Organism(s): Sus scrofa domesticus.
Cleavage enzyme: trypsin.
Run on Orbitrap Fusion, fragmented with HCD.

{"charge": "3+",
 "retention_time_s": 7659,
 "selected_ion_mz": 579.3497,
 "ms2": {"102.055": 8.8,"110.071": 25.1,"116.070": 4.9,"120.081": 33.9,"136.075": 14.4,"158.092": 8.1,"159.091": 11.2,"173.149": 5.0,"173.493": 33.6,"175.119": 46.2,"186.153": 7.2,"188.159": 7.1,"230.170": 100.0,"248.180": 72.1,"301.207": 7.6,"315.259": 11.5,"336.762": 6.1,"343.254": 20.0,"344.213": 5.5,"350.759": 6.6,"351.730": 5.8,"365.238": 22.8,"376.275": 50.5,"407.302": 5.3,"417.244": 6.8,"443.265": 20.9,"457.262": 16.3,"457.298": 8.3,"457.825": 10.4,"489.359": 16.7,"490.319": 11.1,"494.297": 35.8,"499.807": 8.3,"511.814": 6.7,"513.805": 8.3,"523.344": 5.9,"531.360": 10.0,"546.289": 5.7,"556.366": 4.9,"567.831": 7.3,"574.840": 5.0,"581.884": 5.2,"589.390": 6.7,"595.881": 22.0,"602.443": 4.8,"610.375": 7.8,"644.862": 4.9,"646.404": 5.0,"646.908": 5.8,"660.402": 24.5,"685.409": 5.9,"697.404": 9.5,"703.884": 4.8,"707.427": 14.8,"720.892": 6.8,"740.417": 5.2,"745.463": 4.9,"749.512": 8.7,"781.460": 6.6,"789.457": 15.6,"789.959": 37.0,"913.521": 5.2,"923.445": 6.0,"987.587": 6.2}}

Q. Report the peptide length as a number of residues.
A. Number of residues: 10.

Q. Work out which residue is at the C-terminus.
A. Arginine [R].

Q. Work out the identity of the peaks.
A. 175.119 = y1, 417.244 = y3, 546.289 = y4, 923.445 = y7, 697.404 = y9++, 343.254 = b1, 350.759 = b2++, 407.302 = b3++, 457.825 = b4++, 531.360 = b5++, 595.881 = b6++, 660.402 = b7++, 781.460 = b9++, 158.092 = y1-NH3, 315.259 = a1, 102.055 = imm. E, 120.081 = imm. F, 230.170 = whole tag

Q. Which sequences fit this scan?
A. (+229.16)-LK(+229.16)LTFEELER (almost certain)

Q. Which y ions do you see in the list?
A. y1, y3, y4, y7 and y9.

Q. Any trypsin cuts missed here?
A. 1, located after K2.

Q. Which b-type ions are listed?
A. b1, b2, b3, b4, b5, b6, b7 and b9.